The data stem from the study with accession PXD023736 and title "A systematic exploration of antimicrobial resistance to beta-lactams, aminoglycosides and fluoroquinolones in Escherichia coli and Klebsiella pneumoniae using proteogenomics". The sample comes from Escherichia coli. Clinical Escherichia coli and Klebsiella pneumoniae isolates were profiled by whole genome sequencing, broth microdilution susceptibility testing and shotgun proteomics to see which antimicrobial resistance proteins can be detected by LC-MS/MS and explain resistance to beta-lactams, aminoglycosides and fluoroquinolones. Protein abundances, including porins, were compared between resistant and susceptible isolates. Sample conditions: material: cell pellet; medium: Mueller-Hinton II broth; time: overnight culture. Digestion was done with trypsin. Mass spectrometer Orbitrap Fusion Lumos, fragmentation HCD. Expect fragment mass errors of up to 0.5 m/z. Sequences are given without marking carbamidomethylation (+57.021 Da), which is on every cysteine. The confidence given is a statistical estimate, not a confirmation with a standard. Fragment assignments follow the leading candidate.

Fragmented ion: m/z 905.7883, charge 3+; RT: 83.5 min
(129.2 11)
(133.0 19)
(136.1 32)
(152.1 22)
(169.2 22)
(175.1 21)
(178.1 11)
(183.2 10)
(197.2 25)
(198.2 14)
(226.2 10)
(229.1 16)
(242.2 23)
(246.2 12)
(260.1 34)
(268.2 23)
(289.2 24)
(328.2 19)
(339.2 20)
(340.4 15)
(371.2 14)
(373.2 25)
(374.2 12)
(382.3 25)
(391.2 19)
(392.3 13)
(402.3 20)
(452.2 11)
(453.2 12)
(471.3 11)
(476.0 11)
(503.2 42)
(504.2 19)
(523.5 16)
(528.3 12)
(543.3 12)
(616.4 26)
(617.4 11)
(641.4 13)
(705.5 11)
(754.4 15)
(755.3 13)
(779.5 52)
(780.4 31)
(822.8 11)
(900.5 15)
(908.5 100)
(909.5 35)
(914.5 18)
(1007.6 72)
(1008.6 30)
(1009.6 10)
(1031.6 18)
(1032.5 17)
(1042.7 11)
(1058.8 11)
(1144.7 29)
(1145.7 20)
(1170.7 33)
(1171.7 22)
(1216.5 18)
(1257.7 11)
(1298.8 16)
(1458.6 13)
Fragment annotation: 136.1 immonium Y, 175.1 y1, 260.1 b3, 373.2 b4-18, 391.2 b4, 402.3 y3, 503.2 y4, 543.3 b6-18, 616.4 y5, 617.4 y5 iso1, 779.5 y6, 780.4 y6 iso1, 900.5 y14^2, 908.5 y7, 909.5 y7 iso1, 1007.6 y8, 1008.6 y8 iso1, 1031.6 b10, 1144.7 b11, 1145.7 b11 iso1, 1170.7 y9, 1171.7 y9 iso1, 1257.7 b12, 1298.8 y10, 1458.6 y11
Potential peptides:
#1 DGSMIGLNKDILCQYVEYITNIR, 0.99
PTMs: only the fixed ones
Molecular formula: C118H191N31O38S2
Monoisotopic mass: 2714.3408 Da
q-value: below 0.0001
Protein: Ribonucleoside-diphosphate reductase 1 subunit beta (nrdB, P69925)
Residues: 294-316
Precursor neutral mass: 2714.343 Da
Stretches of unproven order: D1-S3, I5-K9, N21-I22